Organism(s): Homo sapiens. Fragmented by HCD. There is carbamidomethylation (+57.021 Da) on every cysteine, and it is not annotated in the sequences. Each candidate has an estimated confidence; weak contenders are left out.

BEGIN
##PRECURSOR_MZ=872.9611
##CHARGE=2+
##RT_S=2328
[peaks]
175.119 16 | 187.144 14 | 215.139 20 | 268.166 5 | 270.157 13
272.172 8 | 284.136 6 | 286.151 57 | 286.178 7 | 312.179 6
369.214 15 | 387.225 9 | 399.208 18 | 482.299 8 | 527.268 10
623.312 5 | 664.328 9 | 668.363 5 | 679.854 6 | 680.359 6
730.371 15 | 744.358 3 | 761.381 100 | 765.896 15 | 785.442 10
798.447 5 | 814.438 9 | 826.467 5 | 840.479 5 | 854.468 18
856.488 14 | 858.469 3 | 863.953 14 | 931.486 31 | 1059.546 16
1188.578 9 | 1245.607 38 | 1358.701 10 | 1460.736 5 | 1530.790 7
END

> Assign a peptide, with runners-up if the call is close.
TLATLGEQGLPHQSHR, probability 0.99

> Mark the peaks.
175.119 = y1, 187.144 = a2, 215.139 = b2, 268.166 = b3-18, 286.178 = b3, 312.179 = y2, 369.214 = b4-18, 387.225 = b4, 399.208 = y3, 482.299 = b5-18, 527.268 = y4, 623.312 = y11^2, 664.328 = y5, 668.363 = b7-18, 679.854 = y12^2, 680.359 = y12^2 13C, 730.371 = y13^2, 744.358 = y6-17, 761.381 = y6, 765.896 = y14^2, 814.438 = b8, 863.953 = prec-18^2, 931.486 = y8, 1059.546 = y9, 1188.578 = y10, 1245.607 = y11, 1358.701 = y12, 1530.790 = y14

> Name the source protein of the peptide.
Epithelial sodium channel subunit delta (SCNN1D, P51172), residues 642 to 657.